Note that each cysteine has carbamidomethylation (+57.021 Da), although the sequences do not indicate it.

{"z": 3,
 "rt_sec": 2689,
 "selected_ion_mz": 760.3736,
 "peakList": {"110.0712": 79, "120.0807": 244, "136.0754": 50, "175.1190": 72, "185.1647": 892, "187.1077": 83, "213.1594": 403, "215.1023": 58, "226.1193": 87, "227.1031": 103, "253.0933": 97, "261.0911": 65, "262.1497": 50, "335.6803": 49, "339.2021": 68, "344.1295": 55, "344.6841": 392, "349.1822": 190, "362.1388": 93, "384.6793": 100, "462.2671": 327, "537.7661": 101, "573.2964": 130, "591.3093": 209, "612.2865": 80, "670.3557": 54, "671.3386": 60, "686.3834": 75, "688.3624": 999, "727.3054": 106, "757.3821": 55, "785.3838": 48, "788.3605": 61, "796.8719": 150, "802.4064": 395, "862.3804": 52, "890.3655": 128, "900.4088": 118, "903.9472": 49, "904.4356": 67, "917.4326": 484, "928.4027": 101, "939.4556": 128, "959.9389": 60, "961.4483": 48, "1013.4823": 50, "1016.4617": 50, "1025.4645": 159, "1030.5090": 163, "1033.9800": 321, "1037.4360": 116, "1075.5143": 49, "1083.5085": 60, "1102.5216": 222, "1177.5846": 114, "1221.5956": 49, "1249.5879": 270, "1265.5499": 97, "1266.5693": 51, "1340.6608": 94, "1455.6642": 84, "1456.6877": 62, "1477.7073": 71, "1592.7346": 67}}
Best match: LVMETIHDYFIDNPEISSR
How sure: very high
Precursor error: +2.2 ppm | Cleavages seen: 16 of 18 | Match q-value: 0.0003 | Observed mass: 2278.099 Da | Order not shown by the fragments: M3-E4, T5-I6
Fragment assignments: 175.1190 [y1], 262.1497 [y2], 349.1822 [y3], 462.2671 [y4], 591.3093 [y5], 688.3624 [y6], 344.6841 [y6++], 802.4064 [y7], 917.4326 [y8], 1030.5090 [y9], 1177.5846 [y10], 1340.6608 [y11], 1455.6642 [y12], 1592.7346 [y13], 796.8719 [y13++], 903.9472 [y15++], 1033.9800 [y17++], 1083.5085 [y18++], 213.1594 [b2], 939.4556 [b8], 1102.5216 [b9], 1249.5879 [b10], 1477.7073 [b12], 573.2964 [y5-H2O], 670.3557 [y6-H2O], 671.3386 [y6-NH3], 335.6803 [y6-H2O++], 785.3838 [y7-NH3], 900.4088 [y8-NH3], 1013.4823 [y9-NH3], 788.3605 [y13-NH3++], 959.9389 [y16-NH3++], 1025.4645 [y17-NH3++], 185.1647 [a2], 1221.5956 [a10], 227.1031 [internal PE], 253.0933 [internal HD], 261.0911 [internal ME], 344.1295 [internal MET-H2O], 362.1388 [internal MET], 110.0712 [imm H], 120.0807 [imm F], 136.0754 [imm Y], 904.4356 [y15++ M+1], 1456.6877 [y12 M+1]

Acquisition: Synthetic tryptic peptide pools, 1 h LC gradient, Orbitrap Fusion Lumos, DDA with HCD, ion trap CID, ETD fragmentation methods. Sample details: run type: standard; material: synthetic tryptic peptide pool. Fragmentation: HCD. Sample: chemically synthesised peptides.